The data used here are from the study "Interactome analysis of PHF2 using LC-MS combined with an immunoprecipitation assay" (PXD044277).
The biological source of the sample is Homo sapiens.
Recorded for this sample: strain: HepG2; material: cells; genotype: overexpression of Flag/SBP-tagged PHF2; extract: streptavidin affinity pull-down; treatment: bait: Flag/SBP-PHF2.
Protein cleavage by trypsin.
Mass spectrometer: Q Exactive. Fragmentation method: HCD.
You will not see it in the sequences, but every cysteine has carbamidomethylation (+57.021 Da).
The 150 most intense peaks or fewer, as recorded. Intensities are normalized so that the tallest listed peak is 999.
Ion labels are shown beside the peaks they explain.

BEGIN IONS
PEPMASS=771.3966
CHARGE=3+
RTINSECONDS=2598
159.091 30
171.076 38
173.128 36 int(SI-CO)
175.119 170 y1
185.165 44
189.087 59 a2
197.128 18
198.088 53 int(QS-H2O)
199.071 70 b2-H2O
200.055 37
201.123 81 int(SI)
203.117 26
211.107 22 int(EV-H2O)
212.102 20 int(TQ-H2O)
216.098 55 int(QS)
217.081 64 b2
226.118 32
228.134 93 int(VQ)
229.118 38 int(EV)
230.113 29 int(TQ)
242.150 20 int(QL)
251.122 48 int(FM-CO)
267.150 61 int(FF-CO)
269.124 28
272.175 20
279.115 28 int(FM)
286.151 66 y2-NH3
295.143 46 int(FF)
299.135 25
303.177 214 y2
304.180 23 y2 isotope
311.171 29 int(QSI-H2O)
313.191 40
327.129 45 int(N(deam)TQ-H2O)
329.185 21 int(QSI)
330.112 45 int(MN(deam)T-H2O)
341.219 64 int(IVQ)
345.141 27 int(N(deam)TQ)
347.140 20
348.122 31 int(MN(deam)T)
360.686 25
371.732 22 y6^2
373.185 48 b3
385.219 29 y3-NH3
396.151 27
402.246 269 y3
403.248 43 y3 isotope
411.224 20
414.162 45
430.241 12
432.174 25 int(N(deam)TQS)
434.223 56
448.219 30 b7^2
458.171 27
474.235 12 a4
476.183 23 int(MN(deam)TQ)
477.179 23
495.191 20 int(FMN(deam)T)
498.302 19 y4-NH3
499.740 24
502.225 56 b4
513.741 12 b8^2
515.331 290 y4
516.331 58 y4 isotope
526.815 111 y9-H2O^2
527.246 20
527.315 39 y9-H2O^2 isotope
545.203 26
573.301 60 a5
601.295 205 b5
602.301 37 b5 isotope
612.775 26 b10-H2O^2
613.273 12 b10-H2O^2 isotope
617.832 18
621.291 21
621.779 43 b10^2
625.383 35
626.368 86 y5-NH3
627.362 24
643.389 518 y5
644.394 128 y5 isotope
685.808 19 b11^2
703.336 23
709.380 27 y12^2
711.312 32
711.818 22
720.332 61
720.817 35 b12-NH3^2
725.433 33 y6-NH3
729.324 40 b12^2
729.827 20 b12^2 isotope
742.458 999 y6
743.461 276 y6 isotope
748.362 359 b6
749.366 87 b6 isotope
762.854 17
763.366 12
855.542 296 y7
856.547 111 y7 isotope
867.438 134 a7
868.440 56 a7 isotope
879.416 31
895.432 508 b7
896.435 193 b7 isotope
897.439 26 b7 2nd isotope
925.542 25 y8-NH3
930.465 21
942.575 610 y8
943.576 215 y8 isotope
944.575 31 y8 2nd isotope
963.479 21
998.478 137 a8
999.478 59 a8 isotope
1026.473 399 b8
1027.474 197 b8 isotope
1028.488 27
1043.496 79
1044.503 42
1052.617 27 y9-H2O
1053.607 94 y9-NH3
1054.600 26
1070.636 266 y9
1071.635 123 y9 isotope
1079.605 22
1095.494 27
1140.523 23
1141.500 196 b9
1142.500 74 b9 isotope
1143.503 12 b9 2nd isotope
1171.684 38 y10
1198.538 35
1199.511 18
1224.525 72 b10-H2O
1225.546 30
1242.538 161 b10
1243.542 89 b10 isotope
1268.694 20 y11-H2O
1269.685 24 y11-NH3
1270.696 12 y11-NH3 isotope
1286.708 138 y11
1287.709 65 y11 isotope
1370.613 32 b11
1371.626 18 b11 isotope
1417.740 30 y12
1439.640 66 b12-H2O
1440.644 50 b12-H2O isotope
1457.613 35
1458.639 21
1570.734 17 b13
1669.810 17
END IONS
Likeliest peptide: SEREVFFMN(deam)TQSIVQLVQR
Estimated confidence: secure
Other contenders: none close
Modified residues: deamidation on N9; Formula: C101H162N28O32S; Calculated mass: 2311.1631 Da; Error: +2.1 ppm; Matched intensity: 88%; Species: Homo sapiens; Measured neutral mass: 2311.168 Da; Order not shown by the fragments: S1-E2